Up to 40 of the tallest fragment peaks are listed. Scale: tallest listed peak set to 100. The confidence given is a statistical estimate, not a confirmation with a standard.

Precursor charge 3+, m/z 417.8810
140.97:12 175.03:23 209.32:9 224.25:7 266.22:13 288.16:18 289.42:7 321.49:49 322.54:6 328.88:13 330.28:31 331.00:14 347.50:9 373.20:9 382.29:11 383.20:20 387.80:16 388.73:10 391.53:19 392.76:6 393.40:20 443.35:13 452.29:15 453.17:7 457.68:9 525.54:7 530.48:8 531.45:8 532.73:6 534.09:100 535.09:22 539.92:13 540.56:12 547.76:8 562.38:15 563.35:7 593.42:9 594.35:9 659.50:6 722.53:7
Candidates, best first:
1. NHLIDKLY[Phospho]R	0.95
Modifications: phosphorylation on Y8
Molecular formula: C53H87N16O17P
Order not fixed by the main ion series: N1-I4, L7-Y8
Assigned peaks: 330.28: y(4)++; 175.03: y(1); 288.16: b(5)-H2O++; 387.80: y(5)++; 266.22: y(3)++; 593.42: b(5); 530.48: b(8)-H2O++; 224.25: a(2); 659.50: y(4)

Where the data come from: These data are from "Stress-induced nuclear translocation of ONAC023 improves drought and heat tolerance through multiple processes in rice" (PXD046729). Taxon: Oryza sativa. The study asks how the rice NAC transcription factor ONAC023 is moved into the nucleus under drought and heat stress. Anti-FLAG immunoprecipitation followed by mass spectrometry was done on seedlings of a line overexpressing FLAG-tagged ONAC023 and on wild-type seedlings, after drought or heat stress, in two repeats, to find interacting proteins. The sample: strain: Zhonghua 11 (japonica); material: seedlings; extract: anti-FLAG immunoprecipitation, in-gel trypsin digest. Acquisition instrument: LTQ Orbitrap Velos. Fragment masses are of low resolution, good to about 0.5 m/z.